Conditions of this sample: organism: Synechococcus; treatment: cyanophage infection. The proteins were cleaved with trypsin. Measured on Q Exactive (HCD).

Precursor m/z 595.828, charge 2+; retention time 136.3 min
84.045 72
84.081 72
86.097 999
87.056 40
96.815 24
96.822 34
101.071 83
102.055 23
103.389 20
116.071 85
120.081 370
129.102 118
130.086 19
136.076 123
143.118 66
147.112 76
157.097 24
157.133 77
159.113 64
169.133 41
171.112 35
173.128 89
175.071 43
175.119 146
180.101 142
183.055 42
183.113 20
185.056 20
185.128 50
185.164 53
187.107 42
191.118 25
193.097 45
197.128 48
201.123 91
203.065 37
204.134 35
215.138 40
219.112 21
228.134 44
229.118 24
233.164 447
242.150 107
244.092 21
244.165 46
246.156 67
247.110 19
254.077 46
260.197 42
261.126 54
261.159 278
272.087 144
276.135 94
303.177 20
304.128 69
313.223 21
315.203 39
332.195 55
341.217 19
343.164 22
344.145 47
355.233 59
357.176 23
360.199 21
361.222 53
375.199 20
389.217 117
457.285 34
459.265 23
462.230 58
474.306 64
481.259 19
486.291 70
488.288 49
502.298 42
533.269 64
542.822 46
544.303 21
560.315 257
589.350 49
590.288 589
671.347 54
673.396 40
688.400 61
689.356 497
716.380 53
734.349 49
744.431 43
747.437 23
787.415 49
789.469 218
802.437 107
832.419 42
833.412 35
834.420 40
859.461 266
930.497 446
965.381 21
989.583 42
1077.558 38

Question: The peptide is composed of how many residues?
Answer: Residues: 12.

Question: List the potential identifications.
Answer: LFAGLVGASEAR (prob. 0.99)

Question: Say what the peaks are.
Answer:
86.10,imm. L/I
590.29,y6
689.36,y7
233.16,a2
930.50,y10
120.08,imm. F
261.16,b2
859.46,y9
175.12,y1
129.10,int VG-CO
389.22,b4
242.15,int AGL
802.44,y8
276.14,int FAG
84.05,imm. E-H2O
246.16,y2
143.12,int GL-CO
533.27,y5
474.31,a5
462.23,y4
332.20,b3
671.35,y7-H2O
361.22,a4
228.13,int VGA
502.30,b5
1077.56,y11
171.11,int GL
191.12,int FA-CO
157.10,int VG
102.06,imm. E
219.11,int FA
375.20,y3
341.22,int AGLV
Likely interfering peptide: LASIENINGQAITVANR, charge 3, m/z 595.33; its peaks: b2 185.13, y3 360.20, y4 459.27, y5 560.32, y6 673.40, y7 744.43